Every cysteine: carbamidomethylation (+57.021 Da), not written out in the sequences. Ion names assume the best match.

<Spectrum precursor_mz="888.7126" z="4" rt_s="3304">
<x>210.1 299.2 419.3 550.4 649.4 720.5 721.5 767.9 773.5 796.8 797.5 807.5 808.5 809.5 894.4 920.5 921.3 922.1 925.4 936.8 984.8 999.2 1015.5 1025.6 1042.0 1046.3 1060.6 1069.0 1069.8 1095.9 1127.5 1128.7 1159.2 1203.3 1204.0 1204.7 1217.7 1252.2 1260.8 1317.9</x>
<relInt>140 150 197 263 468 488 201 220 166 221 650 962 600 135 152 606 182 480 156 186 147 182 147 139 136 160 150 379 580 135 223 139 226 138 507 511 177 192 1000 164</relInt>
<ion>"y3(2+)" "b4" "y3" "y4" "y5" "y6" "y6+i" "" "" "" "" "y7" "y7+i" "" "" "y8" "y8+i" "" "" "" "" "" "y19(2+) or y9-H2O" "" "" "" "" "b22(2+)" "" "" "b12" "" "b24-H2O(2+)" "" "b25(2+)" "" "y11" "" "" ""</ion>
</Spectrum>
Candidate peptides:
#1 GAAVFESVHGTAPDIAGQDKANPTALLLSAVMMLR 90%
Mods: none | Theoretical neutral mass: 3550.8276 Da | Bonds covered: 11 of 34 | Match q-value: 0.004 | Protein: Probable isocitrate dehydrogenase [NAD] subunit alpha, mitochondrial (idha-1, Q93714) | Residues: 274-308 | Protein's organism: Caenorhabditis elegans | Measured neutral mass: 3550.821 Da

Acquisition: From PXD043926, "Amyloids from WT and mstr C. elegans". Origin (species): Caenorhabditis elegans. The study profiles the amyloid proteome of Caenorhabditis elegans, comparing wild-type (N2) worms with an mstr strain. Amyloids were enriched from young adult worms and analysed by bottom-up proteomics. Recorded for this sample: strain: N2; genotype: wild type; material: whole worms; time: young adult; extract: amyloid enrichment (water-recovered, NaCl-precipitated insoluble fraction). enzyme=trypsin. Spectra were acquired by HCD fragmentation; the instrument was Orbitrap Fusion Lumos. Expect fragment mass errors of up to 0.5 m/z.